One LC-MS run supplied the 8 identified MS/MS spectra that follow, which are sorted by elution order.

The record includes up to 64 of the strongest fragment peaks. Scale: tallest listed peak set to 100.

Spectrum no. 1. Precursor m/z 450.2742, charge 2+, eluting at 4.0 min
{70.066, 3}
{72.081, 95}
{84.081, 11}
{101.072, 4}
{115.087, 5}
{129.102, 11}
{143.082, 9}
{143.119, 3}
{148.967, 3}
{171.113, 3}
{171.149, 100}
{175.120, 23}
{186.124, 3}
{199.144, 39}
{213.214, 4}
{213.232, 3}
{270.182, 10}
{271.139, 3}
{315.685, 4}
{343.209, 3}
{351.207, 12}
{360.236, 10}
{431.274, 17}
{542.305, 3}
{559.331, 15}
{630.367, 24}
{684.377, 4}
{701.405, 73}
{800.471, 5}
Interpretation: VVAAQAGKR, very strong, 99%
PTMs: none; Share of listed intensity explained: 95%; From protein: Large ribosomal subunit protein bL35 (rpmI, A0A1I7MU68); Protein positions: 22-30; Order not shown by the fragments: G7-K8
Peak labels: immonium V = 72.08 | immonium K-NH3 = 84.08 | immonium Q = 101.07 | internal AA-CO = 115.09 | internal AA = 143.08 | internal VA-CO = 143.12 | internal VA = 171.11 | a2 = 171.15 | y1 = 175.12 | internal GK = 186.12 | b2 = 199.14 | b3 = 270.18 | internal AAQ = 271.14 | y6(2+) = 315.69 | y3-NH3 = 343.21 | y7(2+) = 351.21 | y3 = 360.24 | y4 = 431.27 | y5-NH3 = 542.31 | y5 = 559.33 | y6 = 630.37 | y7-NH3 = 684.38 | y7 = 701.41 | y8 = 800.47

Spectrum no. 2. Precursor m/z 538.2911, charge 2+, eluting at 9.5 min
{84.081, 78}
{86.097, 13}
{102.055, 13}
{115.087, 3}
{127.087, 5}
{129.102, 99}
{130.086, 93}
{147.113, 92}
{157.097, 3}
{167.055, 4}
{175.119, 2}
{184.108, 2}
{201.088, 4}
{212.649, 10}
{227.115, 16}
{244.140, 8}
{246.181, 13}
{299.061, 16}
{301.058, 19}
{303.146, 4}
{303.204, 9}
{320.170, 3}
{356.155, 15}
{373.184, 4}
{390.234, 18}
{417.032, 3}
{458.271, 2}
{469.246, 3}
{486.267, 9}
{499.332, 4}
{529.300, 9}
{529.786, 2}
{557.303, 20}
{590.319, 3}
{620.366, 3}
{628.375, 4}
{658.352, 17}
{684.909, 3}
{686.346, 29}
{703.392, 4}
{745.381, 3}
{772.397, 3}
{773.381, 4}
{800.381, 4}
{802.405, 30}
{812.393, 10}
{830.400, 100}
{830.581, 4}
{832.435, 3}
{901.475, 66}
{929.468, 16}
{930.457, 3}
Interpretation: SREIAESGVK, very strong, 99%
PTMs: none; Share of listed intensity explained: 88%; From protein: DNA-directed RNA polymerase subunit beta (rpoB, A0A1I7NCW8); Protein positions: 283-292; Order not shown by the fragments: S1-R2
Peak labels: immonium K-NH3 = 84.08 | immonium L/I = 86.10 | immonium E = 102.06 | y1-H2O = 129.10 | y1-NH3 = 130.09 | y1 = 147.11 | internal GV = 157.10 | internal AE = 201.09 | b2-NH3 = 227.12 | b2 = 244.14 | y2 = 246.18 | y3 = 303.20 | b3-NH3 = 356.16 | b3 = 373.18 | y4 = 390.23 | a4 = 458.27 | b4 = 486.27 | b5 = 557.30 | y6 = 590.32 | a6 = 658.35 | b6 = 686.35 | y7 = 703.39 | a7 = 745.38 | b7 = 773.38 | a8 = 802.41 | b8-H2O = 812.39 | b8 = 830.40 | y8 = 832.44 | a9 = 901.48 | b9 = 929.47

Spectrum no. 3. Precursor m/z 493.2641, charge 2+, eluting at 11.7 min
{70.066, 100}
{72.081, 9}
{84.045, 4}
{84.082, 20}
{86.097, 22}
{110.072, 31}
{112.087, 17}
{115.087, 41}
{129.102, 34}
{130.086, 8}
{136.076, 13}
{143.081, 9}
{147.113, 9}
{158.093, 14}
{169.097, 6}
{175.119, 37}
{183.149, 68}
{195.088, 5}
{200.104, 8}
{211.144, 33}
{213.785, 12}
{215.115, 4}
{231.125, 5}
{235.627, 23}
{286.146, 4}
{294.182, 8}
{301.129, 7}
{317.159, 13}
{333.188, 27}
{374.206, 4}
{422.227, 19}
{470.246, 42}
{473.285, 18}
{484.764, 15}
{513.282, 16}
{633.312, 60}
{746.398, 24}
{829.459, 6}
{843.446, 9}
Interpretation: AAPLYHGTR, very strong, 99%
PTMs: none; Share of listed intensity explained: 78%; Order not shown by the fragments: G7-T8
Peak labels: immonium P = 70.07 | immonium L/I = 86.10 | immonium H = 110.07 | immonium R-NH3 = 112.09 | a2 = 115.09 | immonium Y = 136.08 | b2 = 143.08 | y1-NH3 = 158.09 | internal AP = 169.10 | y1 = 175.12 | internal PL-CO = 183.15 | internal HG = 195.09 | internal PL = 211.14 | y4(2+) = 235.63 | internal YH = 301.13 | y5(2+) = 317.16 | y3 = 333.19 | internal PLY = 374.21 | y7(2+) = 422.23 | y4 = 470.25 | y5 = 633.31 | y6 = 746.40 | y7 = 843.45

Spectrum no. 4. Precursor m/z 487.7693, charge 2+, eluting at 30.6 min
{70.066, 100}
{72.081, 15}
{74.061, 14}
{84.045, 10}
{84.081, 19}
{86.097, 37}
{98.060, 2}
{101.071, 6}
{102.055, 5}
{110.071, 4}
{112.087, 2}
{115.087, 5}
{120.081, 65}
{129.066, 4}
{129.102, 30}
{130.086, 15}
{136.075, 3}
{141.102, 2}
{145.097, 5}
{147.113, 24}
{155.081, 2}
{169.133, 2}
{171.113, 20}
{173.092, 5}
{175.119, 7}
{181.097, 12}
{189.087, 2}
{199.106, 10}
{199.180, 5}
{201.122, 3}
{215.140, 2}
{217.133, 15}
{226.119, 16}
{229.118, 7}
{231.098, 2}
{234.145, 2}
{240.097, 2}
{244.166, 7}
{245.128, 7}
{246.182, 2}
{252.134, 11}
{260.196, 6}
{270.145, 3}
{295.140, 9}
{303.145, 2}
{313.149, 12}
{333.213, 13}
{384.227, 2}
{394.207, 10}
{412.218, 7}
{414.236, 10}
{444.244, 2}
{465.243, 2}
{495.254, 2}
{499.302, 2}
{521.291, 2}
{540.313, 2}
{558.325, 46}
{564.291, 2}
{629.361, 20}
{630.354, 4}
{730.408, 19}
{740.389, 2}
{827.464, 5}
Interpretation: FPTAPQSVK, very strong, 99%
PTMs: none; Share of listed intensity explained: 80%; From protein: Cell division coordinator CpoB (cpoB, N0B702); Protein positions: 320-328; Order not shown by the fragments: P5-Q6
Peak labels: immonium P = 70.07 | immonium V = 72.08 | immonium T = 74.06 | immonium Q-NH3 = 84.05 | immonium K-NH3 = 84.08 | immonium Q = 101.07 | immonium F = 120.08 | y1-H2O = 129.10 | y1-NH3 = 130.09 | internal TA-CO = 145.10 | y1 = 147.11 | internal TA-H2O = 155.08 | internal PT-CO = 171.11 | internal TA = 173.09 | internal PT-H2O = 181.10 | internal PT = 199.11 | a2 = 217.13 | internal PQ = 226.12 | b2 = 245.13 | y2 = 246.18 | internal PTA-H2O = 252.13 | internal PTA = 270.15 | internal PQS-H2O = 295.14 | internal PQS = 313.15 | y3 = 333.21 | internal PQSV = 412.22 | y8(2+) = 414.24 | y4-NH3 = 444.24 | internal PTAPQ = 495.25 | y5-H2O = 540.31 | y5 = 558.33 | y6 = 629.36 | y7 = 730.41 | y8 = 827.46

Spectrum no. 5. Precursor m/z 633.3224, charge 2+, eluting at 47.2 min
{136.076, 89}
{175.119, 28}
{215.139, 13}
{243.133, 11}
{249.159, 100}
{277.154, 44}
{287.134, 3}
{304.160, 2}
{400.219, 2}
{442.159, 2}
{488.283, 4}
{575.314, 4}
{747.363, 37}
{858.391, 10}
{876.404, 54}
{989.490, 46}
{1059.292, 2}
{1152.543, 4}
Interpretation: LYIEDGSAIER, very strong, 99%
PTMs: none; Share of listed intensity explained: 99%; From protein: Succinate--CoA ligase [ADP-forming] subunit beta (sucC, N0BHF5); Protein positions: 106-116; Order not shown by the fragments: D5-G6, A8-I9
Peak labels: immonium Y = 136.08 | y1 = 175.12 | internal IE-CO = 215.14 | internal IE = 243.13 | a2 = 249.16 | b2 = 277.15 | y2-NH3 = 287.13 | y2 = 304.16 | y3-NH3 = 400.22 | y4 = 488.28 | y5 = 575.31 | y7 = 747.36 | y8-H2O = 858.39 | y8 = 876.40 | y9 = 989.49 | y10 = 1152.54

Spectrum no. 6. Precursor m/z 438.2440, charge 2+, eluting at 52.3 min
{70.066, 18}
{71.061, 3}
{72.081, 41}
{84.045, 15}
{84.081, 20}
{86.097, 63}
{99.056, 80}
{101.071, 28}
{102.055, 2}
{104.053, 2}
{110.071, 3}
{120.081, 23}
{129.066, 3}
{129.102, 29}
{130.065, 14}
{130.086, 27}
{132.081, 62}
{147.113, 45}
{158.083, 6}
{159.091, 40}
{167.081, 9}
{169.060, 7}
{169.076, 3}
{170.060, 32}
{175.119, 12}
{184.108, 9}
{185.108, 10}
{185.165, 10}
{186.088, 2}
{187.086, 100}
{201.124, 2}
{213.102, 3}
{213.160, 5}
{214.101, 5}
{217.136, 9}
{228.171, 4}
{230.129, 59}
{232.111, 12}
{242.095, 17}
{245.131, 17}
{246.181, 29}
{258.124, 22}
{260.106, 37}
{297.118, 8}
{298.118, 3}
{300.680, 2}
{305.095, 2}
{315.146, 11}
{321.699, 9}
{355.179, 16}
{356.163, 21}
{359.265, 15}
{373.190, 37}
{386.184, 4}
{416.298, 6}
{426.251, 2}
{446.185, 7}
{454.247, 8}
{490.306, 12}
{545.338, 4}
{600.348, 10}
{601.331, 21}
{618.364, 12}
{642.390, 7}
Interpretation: AWQMLVK, very strong, 98%
PTMs: none; Share of listed intensity explained: 44%; From protein: DNA polymerase III subunit gamma/tau (dnaX, A0A1I7MVL8); Protein positions: 355-361; Order not shown by the fragments: A1-W2
Peak labels: immonium V = 72.08 | immonium Q-NH3 = 84.05 | immonium K-NH3 = 84.08 | immonium L/I = 86.10 | immonium Q = 101.07 | immonium M = 104.05 | y1-H2O = 129.10 | y1-NH3 = 130.09 | y1 = 147.11 | immonium W = 159.09 | y2-H2O = 228.17 | a2 = 230.13 | y2 = 246.18 | b2 = 258.12 | y3 = 359.27 | internal QML = 373.19 | b3 = 386.18 | internal WQM = 446.19 | y4 = 490.31 | y5 = 618.36

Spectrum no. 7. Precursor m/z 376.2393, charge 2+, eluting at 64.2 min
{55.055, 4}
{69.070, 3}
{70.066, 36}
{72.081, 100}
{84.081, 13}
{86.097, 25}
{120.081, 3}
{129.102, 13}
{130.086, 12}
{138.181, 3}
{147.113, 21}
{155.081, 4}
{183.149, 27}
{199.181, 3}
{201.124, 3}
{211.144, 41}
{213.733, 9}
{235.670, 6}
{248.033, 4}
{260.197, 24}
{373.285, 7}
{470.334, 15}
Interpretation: [Gln->pyro-Glu]-QAVPLIK, very strong, 98%
PTMs: cyclisation to pyroglutamate on the N-terminus; Share of listed intensity explained: 91%; Order not shown by the fragments: Q1-V3
Peak labels: immonium P = 70.07 | immonium V = 72.08 | immonium K-NH3 = 84.08 | immonium L/I = 86.10 | y1-H2O = 129.10 | y1-NH3 = 130.09 | y1 = 147.11 | a2 = 155.08 | internal PL-CO = 183.15 | internal PL = 211.14 | y4(2+) = 235.67 | y2 = 260.20 | y3 = 373.29 | y4 = 470.33

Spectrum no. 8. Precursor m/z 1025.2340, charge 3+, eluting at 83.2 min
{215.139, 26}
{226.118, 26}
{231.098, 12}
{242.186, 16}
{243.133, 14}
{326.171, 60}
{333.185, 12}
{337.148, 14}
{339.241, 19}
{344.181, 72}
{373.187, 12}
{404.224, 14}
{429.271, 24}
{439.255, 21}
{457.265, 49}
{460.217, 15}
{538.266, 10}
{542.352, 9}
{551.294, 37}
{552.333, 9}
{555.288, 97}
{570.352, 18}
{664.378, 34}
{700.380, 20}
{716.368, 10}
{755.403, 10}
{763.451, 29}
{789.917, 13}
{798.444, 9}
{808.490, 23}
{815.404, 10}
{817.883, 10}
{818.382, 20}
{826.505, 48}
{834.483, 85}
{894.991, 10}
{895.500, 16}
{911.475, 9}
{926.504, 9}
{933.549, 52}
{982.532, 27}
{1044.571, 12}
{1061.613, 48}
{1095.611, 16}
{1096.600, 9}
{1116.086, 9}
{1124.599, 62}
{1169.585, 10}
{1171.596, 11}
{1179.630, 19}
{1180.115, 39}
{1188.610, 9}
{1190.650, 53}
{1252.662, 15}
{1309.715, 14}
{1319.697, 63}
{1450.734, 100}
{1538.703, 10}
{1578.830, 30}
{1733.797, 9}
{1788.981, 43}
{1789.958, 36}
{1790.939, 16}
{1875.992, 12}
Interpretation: LTELLKQPQFSPLKMEEQVAVIFAGTR, very strong, 99%
PTMs: none; Share of listed intensity explained: 77%; Order not shown by the fragments: L1-T2, P8-F10, P12-L13, G25-R27
Peak labels: b2 = 215.14 | internal QP = 226.12 | internal TE = 231.10 | internal LK = 242.19 | internal EL = 243.13 | b3-H2O = 326.17 | y3 = 333.19 | internal PLK = 339.24 | b3 = 344.18 | internal PQF = 373.19 | y4 = 404.22 | a4 = 429.27 | b4-H2O = 439.26 | b4 = 457.27 | internal PQFS = 460.22 | a5 = 542.35 | y5 = 551.29 | b5-H2O = 552.33 | b5 = 570.35 | y6 = 664.38 | y7 = 763.45 | y14(2+) = 789.92 | b7-H2O = 808.49 | b7 = 826.51 | y8 = 834.48 | y16(2+) = 894.99 | y16(2+)+i = 895.50 | y9 = 933.55 | y10-NH3 = 1044.57 | y10 = 1061.61 | y20-NH3(2+) = 1116.09 | y20(2+) = 1124.60 | y21-H2O(2+) = 1179.63 | y21-NH3(2+) = 1180.12 | y21(2+) = 1188.61 | y11 = 1190.65 | y22(2+) = 1252.66 | y12 = 1319.70 | y13 = 1450.73 | y14 = 1578.83 | y16 = 1788.98 | y17 = 1875.99

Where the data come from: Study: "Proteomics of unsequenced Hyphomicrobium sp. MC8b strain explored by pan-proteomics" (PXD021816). The sample is from Hyphomicrobium sp. MC8b. Sample details: strain: MC8b; material: cells; medium: mineral minimal medium; time: exponential phase; genome: PRJEB40967. Cleaved with trypsin. Instrument for these spectra: Q Exactive HF.